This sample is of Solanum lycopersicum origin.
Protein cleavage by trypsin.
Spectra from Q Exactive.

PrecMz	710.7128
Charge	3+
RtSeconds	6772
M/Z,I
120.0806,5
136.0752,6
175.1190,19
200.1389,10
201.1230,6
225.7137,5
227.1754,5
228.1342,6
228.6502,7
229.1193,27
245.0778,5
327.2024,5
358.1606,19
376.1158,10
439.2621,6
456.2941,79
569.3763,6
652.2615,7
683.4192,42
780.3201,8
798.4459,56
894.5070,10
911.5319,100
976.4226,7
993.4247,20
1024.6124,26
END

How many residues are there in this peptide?
Residue count: 18.

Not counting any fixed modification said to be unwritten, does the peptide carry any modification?
Nope.

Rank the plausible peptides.
IDEMYQVNLILDNLPAIR (very strong)

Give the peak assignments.
175.12 = y(1) | 456.29 = y(4) | 228.65 = y(4) 2+ | 569.38 = y(5) | 683.42 = y(6) | 798.45 = y(7) | 911.53 = y(8) | 1024.61 = y(9) | 229.12 = b(2) | 358.16 = b(3) | 652.26 = b(5) | 780.32 = b(6) | 993.42 = b(8) | 439.26 = y(4)-NH3 | 894.51 = y(8)-NH3 | 201.12 = a(2) | 200.14 = QV-CO internal | 227.18 = LI internal | 228.13 = QV internal | 245.08 = DE internal | 327.20 = VNL internal | 376.12 = DEM internal | 136.08 = imm. Y

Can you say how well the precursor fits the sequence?
The m/z should be 710.7136 in theory, so the error is -1.2 ppm.

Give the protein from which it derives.
G-patch domain-containing protein (A0A3Q7H6T8), residues 988 to 1005; it is shared, with other genes numbering 1.